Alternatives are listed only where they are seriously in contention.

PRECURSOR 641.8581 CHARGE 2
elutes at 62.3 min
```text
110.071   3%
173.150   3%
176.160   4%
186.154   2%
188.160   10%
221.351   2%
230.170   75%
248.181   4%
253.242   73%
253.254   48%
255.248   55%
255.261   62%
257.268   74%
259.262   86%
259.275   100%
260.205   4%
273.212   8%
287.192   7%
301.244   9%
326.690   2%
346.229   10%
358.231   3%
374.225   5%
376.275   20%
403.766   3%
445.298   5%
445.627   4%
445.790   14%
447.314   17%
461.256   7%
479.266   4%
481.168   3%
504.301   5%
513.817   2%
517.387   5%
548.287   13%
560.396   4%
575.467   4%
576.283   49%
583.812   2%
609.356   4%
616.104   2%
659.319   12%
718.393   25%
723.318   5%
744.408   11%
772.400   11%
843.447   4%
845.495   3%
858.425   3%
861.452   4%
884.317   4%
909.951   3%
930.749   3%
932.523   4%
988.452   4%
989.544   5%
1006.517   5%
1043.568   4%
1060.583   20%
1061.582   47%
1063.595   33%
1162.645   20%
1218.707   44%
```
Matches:
#1 [TMT6plex]-GSSDM[Oxidation]IAK[TMT6plex], probable
Formula: C48[13C]8H97N11[15N]2O18S
Intensity explained: 23%
Bonds covered: 7 of 7
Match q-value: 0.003
Source protein: Delta-1-pyrroline-5-carboxylate synthase (MGAL_10B091555, A0A8B6DT57)
Taxon: Mytilus galloprovincialis
Observed mass: 1281.702 Da
Order not fixed by the main ion series: none
Peak annotations:
m/z 230.170: intact tag
m/z 287.192: b1+
m/z 346.229: a2+
m/z 374.225: b2+
m/z 376.275: y1+
m/z 447.314: y2+
m/z 461.256: b3+
m/z 548.287: a4+
m/z 560.396: y3+
m/z 576.283: b4+
m/z 659.319: b5-CH4SO+
m/z 723.318: b5+
m/z 772.400: b6-CH4SO+
m/z 843.447: b7-CH4SO+
m/z 845.495: y6-CH4SO+
m/z 932.523: y7-CH4SO+

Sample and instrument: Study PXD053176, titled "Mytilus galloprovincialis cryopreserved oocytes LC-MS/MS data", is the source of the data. Material from Mytilus galloprovincialis was analysed. The sample: material: oocytes; multiplexed conditions: seawater control, DMSO 1.5 M, ethylene glycol 1.5 M, each cryoprotectant with flash freezing or monitored slow freezing; fraction: 4. Proteolytic enzyme: trypsin. Mass spectrometer: LTQ Orbitrap Elite.